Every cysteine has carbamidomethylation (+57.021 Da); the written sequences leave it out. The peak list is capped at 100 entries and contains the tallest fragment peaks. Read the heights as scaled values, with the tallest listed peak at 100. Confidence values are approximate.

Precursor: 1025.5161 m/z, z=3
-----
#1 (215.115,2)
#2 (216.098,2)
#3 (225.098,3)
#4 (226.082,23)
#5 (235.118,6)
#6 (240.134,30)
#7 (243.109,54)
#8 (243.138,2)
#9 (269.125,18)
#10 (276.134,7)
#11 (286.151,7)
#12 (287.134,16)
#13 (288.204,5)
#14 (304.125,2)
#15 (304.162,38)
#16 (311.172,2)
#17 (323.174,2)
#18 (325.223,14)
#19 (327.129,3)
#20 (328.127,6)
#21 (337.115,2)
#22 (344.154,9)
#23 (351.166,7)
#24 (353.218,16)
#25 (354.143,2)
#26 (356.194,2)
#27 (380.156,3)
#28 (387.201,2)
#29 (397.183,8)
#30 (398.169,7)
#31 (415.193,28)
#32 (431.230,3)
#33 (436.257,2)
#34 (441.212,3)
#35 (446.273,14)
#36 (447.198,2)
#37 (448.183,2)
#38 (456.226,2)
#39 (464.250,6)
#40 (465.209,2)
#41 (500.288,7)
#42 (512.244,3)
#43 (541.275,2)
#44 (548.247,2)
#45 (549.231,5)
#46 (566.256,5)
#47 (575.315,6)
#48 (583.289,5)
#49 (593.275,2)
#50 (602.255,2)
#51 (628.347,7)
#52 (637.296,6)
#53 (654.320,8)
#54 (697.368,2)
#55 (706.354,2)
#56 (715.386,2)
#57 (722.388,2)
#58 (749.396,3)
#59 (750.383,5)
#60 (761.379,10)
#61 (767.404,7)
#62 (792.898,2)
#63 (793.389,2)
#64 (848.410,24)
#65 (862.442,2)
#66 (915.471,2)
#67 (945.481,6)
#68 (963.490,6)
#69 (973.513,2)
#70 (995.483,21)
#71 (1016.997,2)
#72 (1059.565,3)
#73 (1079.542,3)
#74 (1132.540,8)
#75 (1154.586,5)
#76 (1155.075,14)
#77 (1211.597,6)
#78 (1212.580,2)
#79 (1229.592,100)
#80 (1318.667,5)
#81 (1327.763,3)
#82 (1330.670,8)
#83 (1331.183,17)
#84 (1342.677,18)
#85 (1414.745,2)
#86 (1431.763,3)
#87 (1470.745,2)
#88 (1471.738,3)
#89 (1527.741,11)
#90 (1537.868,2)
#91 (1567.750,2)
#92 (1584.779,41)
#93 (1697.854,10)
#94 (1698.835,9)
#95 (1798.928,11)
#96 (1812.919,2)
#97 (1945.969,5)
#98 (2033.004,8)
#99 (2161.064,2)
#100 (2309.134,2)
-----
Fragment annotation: {"y2": 288.204, "y4": 446.273, "y5": 575.315, "y7": 761.379, "y8": 848.410, "y9": 995.483, "y10": 1132.540, "y11": 1229.592, "y12": 1342.677, "y13": 1470.745, "y14": 1527.741, "y15": 1584.779, "y15 2+": 792.898, "y16": 1697.854, "y17": 1798.928, "y18": 1945.969, "y19": 2033.004, "y19 2+": 1016.997, "y20": 2161.064, "y21 2+": 1154.586, "y25 2+": 1330.670, "b3": 287.134, "b4": 415.193, "b5": 512.244, "b6": 583.289, "b7": 654.320, "b8": 767.404, "y11-H2O": 1211.597, "y11-NH3": 1212.580, "y15-NH3": 1567.750, "b3-H2O": 269.125, "b4-H2O": 397.183, "b4-NH3": 398.169, "b6-NH3": 566.256, "b7-NH3": 637.296, "b8-H2O": 749.396, "b8-NH3": 750.383, "a4": 387.201, "internal NQ-CO": 215.115, "internal TN": 216.098, "internal PH": 235.118, "internal PAA": 240.134, "internal NQ": 243.109, "internal FQ": 276.134, "internal TNQ": 344.154, "internal PAAI": 353.218, "internal IGGQ": 356.194, "internal TNQP": 441.212, "internal PAAIF": 500.288, "internal PAAIFQ": 628.347, "y25 2+ 13C": 1331.183, "y13 13C": 1471.738}
Ranking:
1. ATNQPAAIFQSFTIGGQLPHFSGEEGTLR	0.99
Elemental formula: C137H208N38O43
Cleavages seen: 23 of 28
Protein: ABC transporter substrate-binding protein (MLI01_17770, A0A4Y4B843)
Residues: 286-314
Precursor neutral mass: 3073.526 Da

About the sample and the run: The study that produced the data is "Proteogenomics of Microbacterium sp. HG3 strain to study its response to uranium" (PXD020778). The sample was obtained from Microbacterium sp. Digestion: trypsin. What were the spectra measured on? Q Exactive HF.